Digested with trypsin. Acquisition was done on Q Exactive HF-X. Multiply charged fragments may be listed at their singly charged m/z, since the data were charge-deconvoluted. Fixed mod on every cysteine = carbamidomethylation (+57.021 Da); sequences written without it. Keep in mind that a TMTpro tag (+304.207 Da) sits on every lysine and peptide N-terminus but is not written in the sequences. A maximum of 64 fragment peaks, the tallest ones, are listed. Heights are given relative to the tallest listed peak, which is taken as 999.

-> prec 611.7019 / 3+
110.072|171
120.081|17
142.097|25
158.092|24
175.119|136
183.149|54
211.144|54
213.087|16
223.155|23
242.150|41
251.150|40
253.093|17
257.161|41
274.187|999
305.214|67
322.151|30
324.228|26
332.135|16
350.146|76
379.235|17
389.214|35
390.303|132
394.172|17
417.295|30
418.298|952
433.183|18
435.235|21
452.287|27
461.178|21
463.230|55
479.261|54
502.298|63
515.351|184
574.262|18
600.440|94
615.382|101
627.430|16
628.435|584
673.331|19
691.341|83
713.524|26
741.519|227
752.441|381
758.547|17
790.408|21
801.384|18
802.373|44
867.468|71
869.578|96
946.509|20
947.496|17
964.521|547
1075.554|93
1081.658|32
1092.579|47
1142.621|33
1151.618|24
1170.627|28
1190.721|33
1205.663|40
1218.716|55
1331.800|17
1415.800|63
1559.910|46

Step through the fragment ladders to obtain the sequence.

Neutral precursor mass: 1832.084 Da, from m/z 611.7019 at charge 3+.

Series: y; read from: C-terminus; start: water plus a proton (19.018):
y1 175.119: +156.101 = R
y2 274.187: +99.068 = V
y3 389.214: +115.027 = D
y4 502.298: +113.084 = L/I
y5 615.382: +113.084 = L/I
y6 752.441: +137.059 = H
y7 867.468: +115.027 = D
y8 964.521: +97.053 = P
y9 1092.579: +128.058 = Q
y10 1205.663: +113.084 = L/I
y12 1415.800: +210.137 = a mass that would fit L/I + P
From the last y ion to the whole peptide (MH+): 417.29 = L/I with the terminal +304.21

b series, reading in from the N-terminus, initial value a proton (1.007):
b1 418.298: +417.291 = L/I with the terminal +304.21
b2 515.351: +97.053 = P
b3 628.435: +113.084 = L/I
b4 741.519: +113.084 = L/I
b5 869.578: +128.059 = Q
b7 1081.658: +212.080 = a mass that would fit D + P
b8 1218.716: +137.058 = H
b9 1331.800: +113.084 = L/I
b11 1559.910: +228.110 = a mass that would fit D + L/I, or E + V, or M + P
Taking water and the last b ion from MH+ leaves 255.17 = a mass that would fit R + V

Matched to IPILQPDHLIDVR, 1832.084 Da calc. The steps do not tell L from I, so the letters chosen there are not shown by the ladders.

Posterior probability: 99%
Annotation:
m/z 110.072: immonium H
m/z 158.092: y1-NH3
m/z 175.119: y1
m/z 183.149: internal-PI-CO
m/z 211.144: internal-PI
m/z 213.087: internal-PD
m/z 223.155: internal-HL-CO
m/z 242.150: internal-LQ
m/z 251.150: internal-HL
m/z 253.093: internal-DH
m/z 257.161: y2-NH3
m/z 274.187: y2
m/z 305.214: intact tag
m/z 324.228: internal-PIL
m/z 350.146: internal-PDH
m/z 389.214: y3
m/z 390.303: a1
m/z 418.298: b1
m/z 452.287: internal-PILQ
m/z 463.230: internal-PDHL
m/z 479.261: internal-DHLI
m/z 502.298: y4
m/z 515.351: b2
m/z 600.440: a3
m/z 615.382: y5
m/z 628.435: b3
m/z 691.341: internal-PDHLID
m/z 713.524: a4
m/z 741.519: b4
m/z 752.441: y6
m/z 867.468: y7
m/z 869.578: b5
m/z 946.509: y8-H2O
m/z 947.496: y8-NH3
m/z 964.521: y8
m/z 1075.554: y9-NH3
m/z 1081.658: b7
m/z 1092.579: y9
m/z 1190.721: a8
m/z 1205.663: y10
m/z 1218.716: b8
m/z 1331.800: b9
m/z 1415.800: y12
m/z 1559.910: b11